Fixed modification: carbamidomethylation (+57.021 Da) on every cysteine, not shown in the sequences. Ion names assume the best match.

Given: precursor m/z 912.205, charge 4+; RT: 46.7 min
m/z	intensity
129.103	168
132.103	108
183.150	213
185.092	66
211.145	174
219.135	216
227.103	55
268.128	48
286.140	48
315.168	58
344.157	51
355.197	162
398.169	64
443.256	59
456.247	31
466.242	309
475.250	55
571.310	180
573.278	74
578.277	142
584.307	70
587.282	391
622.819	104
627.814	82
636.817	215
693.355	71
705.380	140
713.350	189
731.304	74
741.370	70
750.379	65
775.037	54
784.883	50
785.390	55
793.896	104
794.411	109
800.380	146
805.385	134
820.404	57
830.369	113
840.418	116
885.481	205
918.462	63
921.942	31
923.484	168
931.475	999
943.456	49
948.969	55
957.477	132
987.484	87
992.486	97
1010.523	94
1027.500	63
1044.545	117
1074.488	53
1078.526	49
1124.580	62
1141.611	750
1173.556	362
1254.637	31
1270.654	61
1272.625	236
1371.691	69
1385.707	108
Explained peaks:
ion	m/z
a(2)	129.103
y(1)	132.103
int PL-CO	183.150
int PL	211.145
y(2)	219.135
int EP	227.103
int GEV-H2O	268.128
int GEV	286.140
b(4)	315.168
int NSAA	344.157
int PEK	355.197
int PAGGD	398.169
b(5)	443.256
int EVLN	456.247
y(8)++	466.242
y(10)++	571.310
b(13)-H2O++	578.277
int PEKTQ	584.307
b(13)++	587.282
b(14)-H2O++	627.814
b(14)++	636.817
b(15)++	693.355
y(6)	705.380
int PEKTQE	713.350
b(16)-H2O++	741.370
b(16)++	750.379
b(17)-H2O++	784.883
b(17)-NH3++	785.390
b(17)++	793.896
b(18)-H2O++	820.404
b(10)	840.418
b(20)++	921.942
y(8)	931.475
b(21)-NH3++	948.969
b(21)++	957.477
b(11)	987.484
b(22)-NH3++	992.486
b(24)-NH3++	1078.526
y(10)-NH3	1124.580
y(10)	1141.611
b(13)	1173.556
y(11)	1270.654
b(14)	1272.625
y(12)	1371.691
b(15)	1385.707
Match: VGGTKPAGGDFGEVLNSAANASATTTEPLPEKTQESL selected as M+1
How sure: 0.90
PTMs: none | Chemical formula: C155H250N42O59 | Calculated monoisotopic mass: 3643.7853 Da | Bonds covered: 18 of 36 | Protein: Tumor protein D52 (TPD52, P55327) | Organism: Homo sapiens | Precursor neutral mass: 3644.791 Da (M+1 peak) | Order not shown by the fragments: V1-T4, P6-D10, G12-E13, A18-N20, S22-T25, P28-L29, P30-E31, K32-E35

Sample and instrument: Material from Homo sapiens was analysed. The peptide ions were fragmented by HCD.